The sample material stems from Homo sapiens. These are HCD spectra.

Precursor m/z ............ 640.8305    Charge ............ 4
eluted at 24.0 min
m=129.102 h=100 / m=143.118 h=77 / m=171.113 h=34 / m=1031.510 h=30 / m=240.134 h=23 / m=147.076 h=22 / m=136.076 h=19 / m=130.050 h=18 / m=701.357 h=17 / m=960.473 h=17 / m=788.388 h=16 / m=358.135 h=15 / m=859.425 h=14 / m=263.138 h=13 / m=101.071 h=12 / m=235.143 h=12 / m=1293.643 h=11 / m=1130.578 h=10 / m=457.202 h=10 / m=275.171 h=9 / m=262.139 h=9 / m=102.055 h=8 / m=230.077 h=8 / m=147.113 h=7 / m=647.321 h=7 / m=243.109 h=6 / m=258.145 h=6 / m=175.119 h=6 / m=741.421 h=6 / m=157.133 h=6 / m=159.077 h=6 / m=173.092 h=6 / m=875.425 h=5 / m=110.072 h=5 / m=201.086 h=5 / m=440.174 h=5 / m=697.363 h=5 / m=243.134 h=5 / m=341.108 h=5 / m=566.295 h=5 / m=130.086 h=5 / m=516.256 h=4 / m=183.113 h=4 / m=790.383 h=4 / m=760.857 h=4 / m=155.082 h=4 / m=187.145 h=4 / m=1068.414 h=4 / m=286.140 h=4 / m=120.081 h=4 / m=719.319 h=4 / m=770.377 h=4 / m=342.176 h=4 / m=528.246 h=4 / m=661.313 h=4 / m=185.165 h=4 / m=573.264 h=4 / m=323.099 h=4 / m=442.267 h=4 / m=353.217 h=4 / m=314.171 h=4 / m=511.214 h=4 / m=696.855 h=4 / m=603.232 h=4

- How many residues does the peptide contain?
  The peptide is 23 residues long.

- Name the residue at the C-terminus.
  That is lysine (K).

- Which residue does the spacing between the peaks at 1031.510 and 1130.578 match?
  A gap of 99.068 fits valine (V), residue mass 99.068.

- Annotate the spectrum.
  129.102 (y1-H2O), 1031.510 (y10), 136.076 (imm Y), 701.357 (y6), 960.473 (y9), 788.388 (y7), 358.135 (int. DNQ), 859.425 (y8), 101.071 (imm Q), 1293.643 (y12), 1130.578 (y11), 457.202 (int. VDNQ), 262.139 (y2), 147.113 (y1), 647.321 (y12++), 875.425 (y16++), 697.363 (y13++ isotope), 130.086 (y1-NH3), 516.256 (y10++), 286.140 (int. AVD), 770.377 (y7-H2O), 342.176 (y6-H2O++), 696.855 (y13++)

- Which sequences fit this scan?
  LQRSRAVDNQVYVATASPARDDK
Reliability: 90%
Other contenders: none

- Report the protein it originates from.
  Omega-amidase NIT2 (NIT2, Q9NQR4), residues 191 to 213.

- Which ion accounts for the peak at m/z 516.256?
  m/z 516.256: y10++, the last 10 residues (ATASPARDDK), charge 2+.

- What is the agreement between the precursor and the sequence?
  Error -8.8 ppm vs. calculated m/z 640.8361.